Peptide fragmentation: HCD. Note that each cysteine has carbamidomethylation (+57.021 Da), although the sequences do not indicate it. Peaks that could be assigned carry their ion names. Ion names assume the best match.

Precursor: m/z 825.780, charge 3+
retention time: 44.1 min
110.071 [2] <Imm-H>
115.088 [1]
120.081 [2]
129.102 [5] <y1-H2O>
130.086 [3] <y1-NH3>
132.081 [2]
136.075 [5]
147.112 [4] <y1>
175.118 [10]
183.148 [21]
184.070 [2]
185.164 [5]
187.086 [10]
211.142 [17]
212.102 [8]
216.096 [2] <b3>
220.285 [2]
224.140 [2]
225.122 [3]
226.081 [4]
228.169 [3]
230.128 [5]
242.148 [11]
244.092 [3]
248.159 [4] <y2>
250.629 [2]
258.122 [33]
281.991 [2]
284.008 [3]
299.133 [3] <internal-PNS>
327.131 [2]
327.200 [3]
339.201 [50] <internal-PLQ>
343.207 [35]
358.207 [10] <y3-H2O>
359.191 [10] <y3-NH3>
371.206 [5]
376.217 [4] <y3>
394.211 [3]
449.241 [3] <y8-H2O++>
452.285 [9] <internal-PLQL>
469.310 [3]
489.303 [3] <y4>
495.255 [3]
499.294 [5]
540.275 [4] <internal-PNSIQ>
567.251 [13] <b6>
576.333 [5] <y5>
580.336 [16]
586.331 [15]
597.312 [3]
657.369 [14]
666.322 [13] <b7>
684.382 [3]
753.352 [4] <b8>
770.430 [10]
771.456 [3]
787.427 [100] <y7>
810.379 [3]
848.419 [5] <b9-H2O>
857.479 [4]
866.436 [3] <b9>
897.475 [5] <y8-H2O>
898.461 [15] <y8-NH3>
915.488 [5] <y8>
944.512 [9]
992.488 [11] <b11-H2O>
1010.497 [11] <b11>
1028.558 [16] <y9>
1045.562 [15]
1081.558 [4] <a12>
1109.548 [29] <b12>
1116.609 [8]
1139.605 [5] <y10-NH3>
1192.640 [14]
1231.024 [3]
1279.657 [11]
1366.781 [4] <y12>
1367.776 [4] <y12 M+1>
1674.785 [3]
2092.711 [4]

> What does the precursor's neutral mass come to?
Taking the proton mass 1.00728 off the m/z and then multiplying by 3 gives 2474.318 Da.

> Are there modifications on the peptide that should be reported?
No modification to report.

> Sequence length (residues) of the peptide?
Length: 24 residues.

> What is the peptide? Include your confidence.
GSADHVVSISGVPLQLQPNSIQTK
How sure: 0.90

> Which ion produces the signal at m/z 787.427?
m/z 787.427 is y7: the last 7 residues (PNSIQTK), charge 1+.

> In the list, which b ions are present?
b3, b6, b7, b8, b9, b11 and b12.

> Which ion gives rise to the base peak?
Assignment for m/z 787.427: y7, i.e. the last 7 residues (PNSIQTK), charge 1+.